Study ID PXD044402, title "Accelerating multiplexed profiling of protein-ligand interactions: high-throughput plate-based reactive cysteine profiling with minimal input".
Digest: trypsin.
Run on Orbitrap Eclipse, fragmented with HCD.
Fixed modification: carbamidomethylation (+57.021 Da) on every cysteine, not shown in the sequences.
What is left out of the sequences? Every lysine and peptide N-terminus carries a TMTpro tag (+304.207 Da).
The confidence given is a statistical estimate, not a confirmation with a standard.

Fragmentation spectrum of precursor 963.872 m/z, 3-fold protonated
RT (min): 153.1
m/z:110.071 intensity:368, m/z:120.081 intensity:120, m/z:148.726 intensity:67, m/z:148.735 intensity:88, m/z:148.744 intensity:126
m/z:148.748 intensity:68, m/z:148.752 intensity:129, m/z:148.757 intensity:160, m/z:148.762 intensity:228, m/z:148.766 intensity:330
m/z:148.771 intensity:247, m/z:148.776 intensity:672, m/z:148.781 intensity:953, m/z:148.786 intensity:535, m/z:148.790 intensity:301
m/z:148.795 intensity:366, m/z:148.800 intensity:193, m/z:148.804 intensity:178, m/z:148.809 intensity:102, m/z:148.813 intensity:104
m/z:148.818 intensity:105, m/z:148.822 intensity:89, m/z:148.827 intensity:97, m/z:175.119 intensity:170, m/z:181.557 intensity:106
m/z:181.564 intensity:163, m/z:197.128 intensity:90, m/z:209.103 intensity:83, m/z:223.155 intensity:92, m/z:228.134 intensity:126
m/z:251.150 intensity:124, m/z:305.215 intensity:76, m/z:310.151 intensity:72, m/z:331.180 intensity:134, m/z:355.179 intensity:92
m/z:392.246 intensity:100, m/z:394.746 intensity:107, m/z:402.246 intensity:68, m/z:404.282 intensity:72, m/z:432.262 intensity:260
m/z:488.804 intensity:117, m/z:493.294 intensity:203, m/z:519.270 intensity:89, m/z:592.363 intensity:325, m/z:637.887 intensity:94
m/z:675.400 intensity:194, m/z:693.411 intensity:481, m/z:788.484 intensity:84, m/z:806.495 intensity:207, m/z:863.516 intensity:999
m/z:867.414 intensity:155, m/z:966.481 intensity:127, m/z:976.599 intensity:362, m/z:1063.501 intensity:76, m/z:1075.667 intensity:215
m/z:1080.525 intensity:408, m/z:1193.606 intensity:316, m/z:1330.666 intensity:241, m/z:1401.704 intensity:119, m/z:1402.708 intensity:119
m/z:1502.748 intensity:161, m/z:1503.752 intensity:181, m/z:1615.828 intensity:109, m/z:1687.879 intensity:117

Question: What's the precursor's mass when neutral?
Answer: Mass (neutral) 2888.594 Da, computed as (m/z − 1.00728) × 3.

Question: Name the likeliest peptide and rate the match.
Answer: STVTIGLVQALTAHLNVNSFACLR
Conf.: very high, 99%

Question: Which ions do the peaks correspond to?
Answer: 110.071 (imm H), 120.081 (imm F), 175.119 (y1), 209.103 (int(AH)), 223.155 (int(HL-CO)), 228.134 (int(VQ)), 251.150 (int(HL)), 305.215 (tag ion), 310.151 (int(TAH)), 392.246 (b1), 493.294 (b2), 519.270 (y4), 592.363 (b3), 675.400 (b4-H2O), 693.411 (b4), 788.484 (b5-H2O), 806.495 (b5), 863.516 (b6), 867.414 (y7), 966.481 (y8), 976.599 (b7), 1063.501 (y9-NH3), 1075.667 (b8), 1080.525 (y9), 1193.606 (y10), 1330.666 (y11), 1401.704 (y12), 1402.708 (y12 iso1), 1502.748 (y13), 1503.752 (y13 iso1), 1615.828 (y14)

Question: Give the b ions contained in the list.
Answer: b1, b2, b3, b4, b5, b6, b7 and b8.

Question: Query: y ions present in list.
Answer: y1, y4, y7, y8, y9, y10, y11, y12, y13 and y14.

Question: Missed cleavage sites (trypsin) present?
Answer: Zero.